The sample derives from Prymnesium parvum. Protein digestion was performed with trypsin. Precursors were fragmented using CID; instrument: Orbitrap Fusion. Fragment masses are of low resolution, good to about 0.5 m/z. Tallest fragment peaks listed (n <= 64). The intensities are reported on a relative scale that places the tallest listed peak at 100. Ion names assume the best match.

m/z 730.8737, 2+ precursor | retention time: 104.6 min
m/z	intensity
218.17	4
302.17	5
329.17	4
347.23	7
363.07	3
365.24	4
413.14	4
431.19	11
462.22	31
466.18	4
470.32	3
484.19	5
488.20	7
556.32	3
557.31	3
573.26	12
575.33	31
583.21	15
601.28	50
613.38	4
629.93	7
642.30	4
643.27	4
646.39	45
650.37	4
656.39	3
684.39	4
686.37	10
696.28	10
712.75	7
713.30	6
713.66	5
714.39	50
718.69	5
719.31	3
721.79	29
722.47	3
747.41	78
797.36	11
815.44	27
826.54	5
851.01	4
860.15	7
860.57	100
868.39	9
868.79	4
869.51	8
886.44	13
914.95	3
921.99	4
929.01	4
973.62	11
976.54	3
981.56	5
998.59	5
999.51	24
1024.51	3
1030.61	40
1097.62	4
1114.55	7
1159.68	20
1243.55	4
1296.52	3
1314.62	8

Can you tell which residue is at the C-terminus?
Lysine, i.e. K.

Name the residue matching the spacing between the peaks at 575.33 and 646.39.
The separation is 71.06, consistent with alanine (A) at residue mass 71.04.

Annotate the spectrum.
[(218.17, "y2+"), (302.17, "b3+"), (329.17, "y3-H2O+"), (347.23, "y3+"), (413.14, "b4-H2O+"), (431.19, "b4+"), (462.22, "y4+"), (470.32, "b5-H2O+"), (488.20, "b5+"), (557.31, "y5-H2O+"), (573.26, "a6+"), (575.33, "y5+"), (583.21, "b6-H2O+"), (601.28, "b6+"), (629.93, "y12++"), (646.39, "y6+"), (686.37, "a7+"), (696.28, "b7-H2O+"), (714.39, "b7+"), (721.79, "parent-H2O++"), (747.41, "y7+"), (797.36, "b8-H2O+"), (815.44, "b8+"), (860.57, "y8+"), (868.39, "b9-H2O+"), (886.44, "b9+"), (973.62, "y9+"), (981.56, "b10-H2O+"), (999.51, "b10+"), (1030.61, "y10+"), (1114.55, "b11+"), (1159.68, "y11+"), (1243.55, "b12+"), (1314.62, "b13+")]

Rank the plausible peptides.
#1 SDVEGILTAIDEAK - 99%

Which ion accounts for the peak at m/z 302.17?
Peak m/z 302.17 -> b3+: the first 3 residues (SDV), charge 1+.

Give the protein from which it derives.
ATP-grasp domain-containing protein (AB1Y20_018302, A0AB34JRC0), residues 513 to 526.